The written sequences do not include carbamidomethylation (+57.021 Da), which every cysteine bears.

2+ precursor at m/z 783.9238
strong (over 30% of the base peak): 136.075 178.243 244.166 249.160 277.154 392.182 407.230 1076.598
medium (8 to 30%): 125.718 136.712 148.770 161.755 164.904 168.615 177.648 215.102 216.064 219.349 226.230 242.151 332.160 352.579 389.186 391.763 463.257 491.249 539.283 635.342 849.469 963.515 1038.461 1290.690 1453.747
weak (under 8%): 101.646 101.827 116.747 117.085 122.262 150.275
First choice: IYDVLNTLDLYPK - confident
Mods: none; Calculated monoisotopic mass: 1565.8341 Da; Precursor mass error: -0.7 ppm; Explained intensity: 66%; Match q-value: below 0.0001; Protein's organism: Prevotella intermedia; Observed mass: 1565.833 Da; Order taken from the database: T7-L8, D9-L10, P12-K13
Annotation:
immonium Y	136.075
internal DV	215.102
y2	244.166
a2	249.160
b2	277.154
b3	392.182
y3	407.230
a4	463.257
b4	491.249
y5	635.342
y7	849.469
y8	963.515
y9	1076.598
y11	1290.690
y12	1453.747

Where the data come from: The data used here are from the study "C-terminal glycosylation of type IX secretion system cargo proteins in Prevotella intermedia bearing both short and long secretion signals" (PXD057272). In terms of species, the sample is from Prevotella intermedia ATCC 25611 = DSM 20706. Sample conditions: strain: ATCC 25611; medium: brain-heart infusion and tryptic soy broth with hemin, vitamin K and cysteine; time: 24 h growth. Enzyme used for proteolysis: trypsin. These spectra were measured on Orbitrap Fusion Lumos.